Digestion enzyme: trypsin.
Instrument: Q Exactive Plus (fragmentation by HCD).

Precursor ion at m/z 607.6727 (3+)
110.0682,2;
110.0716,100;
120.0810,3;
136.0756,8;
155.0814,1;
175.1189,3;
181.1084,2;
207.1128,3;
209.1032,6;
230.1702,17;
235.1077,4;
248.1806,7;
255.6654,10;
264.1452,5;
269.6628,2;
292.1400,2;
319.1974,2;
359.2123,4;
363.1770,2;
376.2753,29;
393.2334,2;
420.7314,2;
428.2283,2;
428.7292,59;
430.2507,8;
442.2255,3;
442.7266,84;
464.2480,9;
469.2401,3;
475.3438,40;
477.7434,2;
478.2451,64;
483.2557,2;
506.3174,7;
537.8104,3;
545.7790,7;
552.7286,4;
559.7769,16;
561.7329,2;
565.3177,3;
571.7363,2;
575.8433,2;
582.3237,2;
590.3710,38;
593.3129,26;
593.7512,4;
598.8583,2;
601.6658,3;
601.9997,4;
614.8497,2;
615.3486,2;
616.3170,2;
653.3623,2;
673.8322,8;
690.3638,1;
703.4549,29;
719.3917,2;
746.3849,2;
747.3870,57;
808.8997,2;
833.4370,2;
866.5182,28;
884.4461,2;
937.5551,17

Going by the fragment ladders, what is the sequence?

Precursor record: m/z 607.6727 | charge 3+ | neutral mass 1819.996 Da.

y series, read from the C-terminus, beginning at water plus a proton (19.018):
y1 376.2753: +357.2575 = K(+229.16)
y2 475.3438: +99.0685 = V
y3 590.3710: +115.0272 = D
y4 703.4549: +113.0839 = L/I
y5 866.5182: +163.0633 = Y
y6 937.5551: +71.0369 = A
Subtract the last y ion from the whole peptide (MH+): 883.45 = an unread stretch

With a proton (1.007) as the starting point, the b ladder from the N-terminus reads:
b1 359.2123: +358.2050 = E with the terminal +229.16
b2 430.2507: +71.0384 = A
b3 593.3129: +163.0622 = Y
b4 690.3638: +97.0509 = P
b5 747.3870: +57.0232 = G
b6 884.4461: +137.0591 = H

[+229.1629]-EAYPGHAYLDVK[+229.1629], calculated mass 1819.987 Da, is the peptide that was matched. Telling L from I takes more than these masses.

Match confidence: almost certain
Ion assignments: 110.0716 is immonium H | 136.0756 is immonium Y | 155.0814 is PG internal | 181.1084 is HA-CO internal | 207.1128 is AY-CO internal | 209.1032 is HA internal | 230.1702 is tag ion | 235.1077 is AY internal | 292.1400 is PGH internal | 359.2123 is b1 | 363.1770 is PGHA internal | 376.2753 is y1 | 430.2507 is b2 | 442.7266 is b6(2+) | 469.2401 is b7-H2O(2+) | 475.3438 is y2 | 478.2451 is b7(2+) | 537.8104 is y7(2+) | 559.7769 is b8(2+) | 565.3177 is a3 | 590.3710 is y3 | 593.3129 is b3 | 601.6658 is p-H2O(3+) | 601.9997 is p-NH3(3+) | 614.8497 is y9(2+) | 615.3486 is y9(2+) M+1 | 616.3170 is b9(2+) | 673.8322 is b10(2+) | 690.3638 is b4 | 703.4549 is y4 | 719.3917 is a5 | 747.3870 is b5 | 866.5182 is y5 | 884.4461 is b6 | 937.5551 is y6